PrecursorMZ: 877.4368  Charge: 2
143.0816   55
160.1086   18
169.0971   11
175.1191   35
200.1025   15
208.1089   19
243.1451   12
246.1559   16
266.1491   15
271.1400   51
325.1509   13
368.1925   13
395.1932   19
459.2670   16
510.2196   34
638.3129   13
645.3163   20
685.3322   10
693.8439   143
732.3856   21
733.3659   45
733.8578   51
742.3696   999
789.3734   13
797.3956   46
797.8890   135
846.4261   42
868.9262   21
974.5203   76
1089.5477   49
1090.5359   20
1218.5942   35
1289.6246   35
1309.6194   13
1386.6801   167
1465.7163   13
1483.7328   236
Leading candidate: AAQPPAEDKNC(+57.02)LNVAR
Match confidence: confident
Molecular formula: C72H120N24O25S
Monoisotopic mass: 1752.8577 Da
Precursor mass error: +0.8 ppm
Share of listed intensity explained: 96%
Bonds covered: 12 of 15
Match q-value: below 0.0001
From protein: Leu/Ile/Val/Thr-binding protein putative signal peptide (FRAAL1482, Q0RQN5)
Organism: Frankia alni
Neutral mass: 1752.859 Da
Residues the ladder does not order: C11-L12, N13-V14
Peaks accounted for: {"143.0816": "b2", "169.0971": "int(PA)", "175.1191": "y1", "200.1025": "int(AQ)", "243.1451": "a3", "246.1559": "y2", "266.1491": "int(PPA)", "271.1400": "b3", "368.1925": "b4", "395.1932": "int(PPAE)", "459.2670": "y4", "510.2196": "int(PPAED)", "638.3129": "int(PPAEDK)", "645.3163": "y11++", "685.3322": "y12-NH3++", "693.8439": "y12++", "732.3856": "y6", "733.3659": "y13-H2O++", "733.8578": "y13-NH3++", "742.3696": "y13++", "797.3956": "y14-H2O++", "797.8890": "y14-NH3++", "846.4261": "y7", "868.9262": "precursor-NH3++", "974.5203": "y8", "1089.5477": "y9", "1218.5942": "y10", "1289.6246": "y11", "1386.6801": "y12", "1465.7163": "y13-H2O", "1483.7328": "y13"}

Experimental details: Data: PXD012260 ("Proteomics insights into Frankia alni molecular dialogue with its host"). The sample material stems from Frankia alni ACN14a. Digested with trypsin. Instrument of acquisition: Q Exactive.